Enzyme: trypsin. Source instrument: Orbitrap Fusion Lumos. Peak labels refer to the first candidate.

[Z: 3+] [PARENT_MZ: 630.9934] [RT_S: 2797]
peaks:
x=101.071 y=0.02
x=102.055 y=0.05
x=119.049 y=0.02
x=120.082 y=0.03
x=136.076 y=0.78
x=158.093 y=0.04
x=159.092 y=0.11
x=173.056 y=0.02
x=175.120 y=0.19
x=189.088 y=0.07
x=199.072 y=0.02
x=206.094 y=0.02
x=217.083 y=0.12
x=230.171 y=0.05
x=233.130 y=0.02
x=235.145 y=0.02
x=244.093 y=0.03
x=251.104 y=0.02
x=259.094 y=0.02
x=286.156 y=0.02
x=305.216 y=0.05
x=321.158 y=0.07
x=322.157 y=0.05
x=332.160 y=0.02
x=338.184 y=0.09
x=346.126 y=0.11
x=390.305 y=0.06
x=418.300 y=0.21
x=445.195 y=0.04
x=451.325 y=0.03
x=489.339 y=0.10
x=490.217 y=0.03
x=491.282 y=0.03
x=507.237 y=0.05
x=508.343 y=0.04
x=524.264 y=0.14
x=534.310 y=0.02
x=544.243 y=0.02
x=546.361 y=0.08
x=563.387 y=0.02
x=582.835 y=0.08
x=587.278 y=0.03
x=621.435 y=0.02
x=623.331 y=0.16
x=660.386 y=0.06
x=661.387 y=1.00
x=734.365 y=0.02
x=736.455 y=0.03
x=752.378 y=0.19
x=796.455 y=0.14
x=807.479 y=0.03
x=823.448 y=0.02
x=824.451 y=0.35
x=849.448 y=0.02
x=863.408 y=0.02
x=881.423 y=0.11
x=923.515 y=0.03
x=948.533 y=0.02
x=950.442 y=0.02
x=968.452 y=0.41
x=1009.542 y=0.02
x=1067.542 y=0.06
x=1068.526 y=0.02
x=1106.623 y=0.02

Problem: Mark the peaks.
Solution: 102.055 is immonium E | 136.076 is immonium Y | 158.093 is y1-NH3 | 159.092 is immonium W | 173.056 is GD internal | 175.120 is y1 | 189.088 is SE-CO internal | 199.072 is SE-H2O internal | 217.083 is SE internal | 244.093 is AGD internal | 259.094 is EE internal | 286.156 is VW internal | 305.216 is tag ion | 321.158 is y2-NH3 | 338.184 is y2 | 346.126 is SEE internal | 390.305 is a1 | 418.300 is b1 | 445.195 is VSEE internal | 489.339 is b2 | 507.237 is y3-NH3 | 524.264 is y3 | 544.243 is EEVW internal | 546.361 is b3 | 623.331 is y4 | 661.387 is b4 | 734.365 is y5-H2O | 752.378 is y5 | 796.455 is a5 | 824.451 is b5 | 863.408 is y6-H2O | 881.423 is y6 | 923.515 is b6 | 950.442 is y7-H2O | 968.452 is y7

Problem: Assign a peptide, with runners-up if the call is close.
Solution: (+304.21)-IAGDYVSEEVWYR
How sure: 99%

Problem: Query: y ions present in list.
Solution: y1, y2, y3, y4, y5, y6 and y7.

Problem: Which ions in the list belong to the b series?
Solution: b1, b2, b3, b4, b5 and b6.

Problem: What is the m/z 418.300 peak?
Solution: That peak, m/z 418.300, is b1: the first residue (I), charge 1+.

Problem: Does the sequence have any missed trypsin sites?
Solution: Missed cleavages: none.